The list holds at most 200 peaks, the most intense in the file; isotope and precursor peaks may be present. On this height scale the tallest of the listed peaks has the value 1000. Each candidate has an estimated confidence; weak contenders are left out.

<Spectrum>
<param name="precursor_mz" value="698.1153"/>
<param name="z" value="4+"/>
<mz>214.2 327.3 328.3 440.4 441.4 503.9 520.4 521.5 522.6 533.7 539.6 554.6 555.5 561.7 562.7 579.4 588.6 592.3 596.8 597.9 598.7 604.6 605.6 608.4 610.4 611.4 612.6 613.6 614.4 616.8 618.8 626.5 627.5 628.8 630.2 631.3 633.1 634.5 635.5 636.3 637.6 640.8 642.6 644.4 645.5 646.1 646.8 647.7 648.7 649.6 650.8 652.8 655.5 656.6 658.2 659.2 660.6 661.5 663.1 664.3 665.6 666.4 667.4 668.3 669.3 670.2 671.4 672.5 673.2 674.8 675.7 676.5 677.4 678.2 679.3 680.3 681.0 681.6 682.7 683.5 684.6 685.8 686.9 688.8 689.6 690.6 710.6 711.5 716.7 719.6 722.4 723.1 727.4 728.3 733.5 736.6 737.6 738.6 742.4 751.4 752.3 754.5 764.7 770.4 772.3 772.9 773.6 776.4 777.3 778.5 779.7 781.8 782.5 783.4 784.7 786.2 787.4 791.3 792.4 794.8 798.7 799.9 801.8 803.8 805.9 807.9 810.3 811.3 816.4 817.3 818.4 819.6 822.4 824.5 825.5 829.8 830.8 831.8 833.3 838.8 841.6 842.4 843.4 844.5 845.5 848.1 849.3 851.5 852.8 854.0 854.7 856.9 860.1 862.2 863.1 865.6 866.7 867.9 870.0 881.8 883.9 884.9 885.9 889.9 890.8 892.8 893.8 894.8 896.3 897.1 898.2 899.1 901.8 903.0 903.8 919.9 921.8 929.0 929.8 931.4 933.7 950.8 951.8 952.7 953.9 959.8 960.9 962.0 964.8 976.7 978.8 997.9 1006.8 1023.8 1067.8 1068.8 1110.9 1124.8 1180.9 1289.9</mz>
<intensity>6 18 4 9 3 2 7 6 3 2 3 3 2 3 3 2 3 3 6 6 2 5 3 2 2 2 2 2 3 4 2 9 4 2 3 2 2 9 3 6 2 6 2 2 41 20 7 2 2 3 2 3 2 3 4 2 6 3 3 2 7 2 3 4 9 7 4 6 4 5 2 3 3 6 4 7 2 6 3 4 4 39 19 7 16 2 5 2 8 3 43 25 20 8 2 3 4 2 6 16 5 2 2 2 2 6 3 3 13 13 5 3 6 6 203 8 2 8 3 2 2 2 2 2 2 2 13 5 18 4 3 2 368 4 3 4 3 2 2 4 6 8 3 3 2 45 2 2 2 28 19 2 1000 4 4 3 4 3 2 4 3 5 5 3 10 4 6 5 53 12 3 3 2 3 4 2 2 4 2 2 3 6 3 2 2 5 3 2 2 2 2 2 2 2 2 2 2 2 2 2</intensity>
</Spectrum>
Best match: NVIIWGNHSSTQYPDVNHAVVITPK
Reliability: 0.60
Not ruled out: none
Marked peaks:
- y12++, 645.5
- y20+++, 722.4
- b15-H2O++, 848.1

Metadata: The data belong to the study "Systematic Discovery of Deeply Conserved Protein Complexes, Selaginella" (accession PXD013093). The sample comes from Selaginella moellendorffii. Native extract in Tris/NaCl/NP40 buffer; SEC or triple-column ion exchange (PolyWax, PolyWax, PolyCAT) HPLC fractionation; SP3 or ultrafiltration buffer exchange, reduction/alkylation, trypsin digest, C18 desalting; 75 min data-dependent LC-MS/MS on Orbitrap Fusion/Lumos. Experimental condition: run type: fraction series; material: green tissue; extract: native protein extract, size exclusion chromatography; fraction: SEC fraction 26. Peptides were generated by digestion with trypsin. Data acquired on Orbitrap Fusion Lumos. Low-resolution MS/MS; allow 0.5 m/z on fragment masses.